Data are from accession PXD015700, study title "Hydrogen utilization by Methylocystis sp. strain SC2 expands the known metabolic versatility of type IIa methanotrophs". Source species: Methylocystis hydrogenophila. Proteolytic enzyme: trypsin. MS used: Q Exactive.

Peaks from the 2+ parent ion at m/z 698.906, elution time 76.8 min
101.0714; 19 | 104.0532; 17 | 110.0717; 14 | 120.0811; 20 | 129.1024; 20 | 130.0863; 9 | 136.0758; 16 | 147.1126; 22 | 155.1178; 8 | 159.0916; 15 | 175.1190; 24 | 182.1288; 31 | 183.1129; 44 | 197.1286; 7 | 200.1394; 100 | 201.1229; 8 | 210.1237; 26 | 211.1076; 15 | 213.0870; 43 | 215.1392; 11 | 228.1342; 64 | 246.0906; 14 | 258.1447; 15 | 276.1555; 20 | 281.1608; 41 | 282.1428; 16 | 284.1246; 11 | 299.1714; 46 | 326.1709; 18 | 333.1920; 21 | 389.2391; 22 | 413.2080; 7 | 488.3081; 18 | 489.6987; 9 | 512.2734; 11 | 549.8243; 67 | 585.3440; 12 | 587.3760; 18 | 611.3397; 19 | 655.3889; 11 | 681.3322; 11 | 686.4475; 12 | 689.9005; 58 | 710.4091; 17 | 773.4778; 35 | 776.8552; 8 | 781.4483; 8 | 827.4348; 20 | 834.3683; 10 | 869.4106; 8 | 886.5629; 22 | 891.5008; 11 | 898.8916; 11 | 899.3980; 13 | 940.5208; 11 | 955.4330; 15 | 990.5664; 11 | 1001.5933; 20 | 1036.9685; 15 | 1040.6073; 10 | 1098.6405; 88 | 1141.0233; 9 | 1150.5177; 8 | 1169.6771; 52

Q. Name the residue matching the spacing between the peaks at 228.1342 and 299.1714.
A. A residue mass of 71.0371, that of alanine (A), matches the observed gap of 71.0372.

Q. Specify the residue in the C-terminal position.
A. It is lysine (K).

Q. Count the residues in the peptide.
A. It contains 13 residues.

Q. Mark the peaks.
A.
147.1126  y1
276.1555  y2
389.2391  y3
488.3081  y4
587.3760  y5
686.4475  y6
773.4778  y7
886.5629  y8
1001.5933  y9
1098.6405  y10
549.8243  y10(2+)
1169.6771  y11
585.3440  y11(2+)
228.1342  b2
299.1714  b3
129.1024  y1-H2O
130.0863  y1-NH3
258.1447  y2-H2O
210.1237  b2-H2O
211.1076  b2-NH3
281.1608  b3-H2O
282.1428  b3-NH3
891.5008  b9-H2O
990.5664  b10-H2O
101.0714  a1
200.1394  a2
689.9005  parent-H2O(2+)
183.1129  int(LS-H2O)
201.1229  int(LS)
213.0870  int(PD)
284.1246  int(APD)
326.1709  int(PDL)
512.2734  int(PDLSV)
611.3397  int(PDLSVV)

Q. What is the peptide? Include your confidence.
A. QVAPDLSVVVIEK (high, 99%)

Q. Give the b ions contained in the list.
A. b2 and b3.